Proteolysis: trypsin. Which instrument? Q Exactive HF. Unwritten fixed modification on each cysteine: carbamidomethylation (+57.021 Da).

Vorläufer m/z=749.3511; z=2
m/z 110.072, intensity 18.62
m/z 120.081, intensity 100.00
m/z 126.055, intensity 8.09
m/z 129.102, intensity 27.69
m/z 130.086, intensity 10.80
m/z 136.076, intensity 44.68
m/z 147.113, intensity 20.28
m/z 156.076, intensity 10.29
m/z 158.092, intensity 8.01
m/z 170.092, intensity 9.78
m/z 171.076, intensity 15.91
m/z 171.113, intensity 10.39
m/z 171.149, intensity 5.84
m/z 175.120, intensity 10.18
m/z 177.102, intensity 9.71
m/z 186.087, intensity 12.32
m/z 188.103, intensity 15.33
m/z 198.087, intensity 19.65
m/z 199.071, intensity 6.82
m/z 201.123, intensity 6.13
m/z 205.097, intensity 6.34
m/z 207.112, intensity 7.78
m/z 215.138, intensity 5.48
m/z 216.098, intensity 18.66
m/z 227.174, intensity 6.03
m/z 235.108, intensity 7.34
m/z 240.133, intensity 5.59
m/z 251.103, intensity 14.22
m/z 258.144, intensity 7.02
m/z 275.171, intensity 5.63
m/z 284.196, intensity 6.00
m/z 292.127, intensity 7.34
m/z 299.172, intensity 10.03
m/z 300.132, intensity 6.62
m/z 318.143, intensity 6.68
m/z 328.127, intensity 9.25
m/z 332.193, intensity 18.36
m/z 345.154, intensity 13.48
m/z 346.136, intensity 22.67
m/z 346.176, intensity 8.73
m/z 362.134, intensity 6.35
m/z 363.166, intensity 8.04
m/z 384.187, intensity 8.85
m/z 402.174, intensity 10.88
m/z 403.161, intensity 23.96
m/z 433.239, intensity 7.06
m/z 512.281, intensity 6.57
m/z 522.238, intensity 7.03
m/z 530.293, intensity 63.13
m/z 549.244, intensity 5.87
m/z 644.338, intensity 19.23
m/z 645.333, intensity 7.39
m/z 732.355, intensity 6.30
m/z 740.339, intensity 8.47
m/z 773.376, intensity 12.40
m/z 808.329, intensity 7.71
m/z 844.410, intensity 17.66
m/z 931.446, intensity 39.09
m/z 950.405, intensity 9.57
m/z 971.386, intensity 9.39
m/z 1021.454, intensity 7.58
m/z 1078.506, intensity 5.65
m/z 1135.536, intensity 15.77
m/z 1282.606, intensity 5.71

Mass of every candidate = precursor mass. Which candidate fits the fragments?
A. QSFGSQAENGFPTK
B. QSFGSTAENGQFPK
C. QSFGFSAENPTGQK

Answer: C
The counts of b and y ions that match are 6 for A, 6 for B and 14 for C.

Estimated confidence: 0.99
What each peak is: y1 at 147.113; y2 at 275.171; y3 at 332.193; y4 at 433.239; y5 at 530.293; y6 at 644.338; y7 at 773.376; y8 at 844.410; y9 at 931.446; y10 at 1078.506; y11 at 1135.536; y12 at 1282.606; b2 at 216.098; b3 at 363.166; y1-H2O at 129.102; y1-NH3 at 130.086; y2-NH3 at 258.144; y5-H2O at 512.281; b2-H2O at 198.087; b2-NH3 at 199.071; b3-H2O at 345.154; b3-NH3 at 346.136; b4-H2O at 402.174; b4-NH3 at 403.161; b5-H2O at 549.244; b9-H2O at 950.405; a2 at 188.103; precursor-H2O++ at 740.339; internal GQ-CO at 158.092; internal FG-CO at 177.102; internal GQ at 186.087; internal FG at 205.097; internal SF-CO at 207.112; internal SF at 235.108; internal SFG at 292.127; internal PTGQ at 384.187; imm(F) at 120.081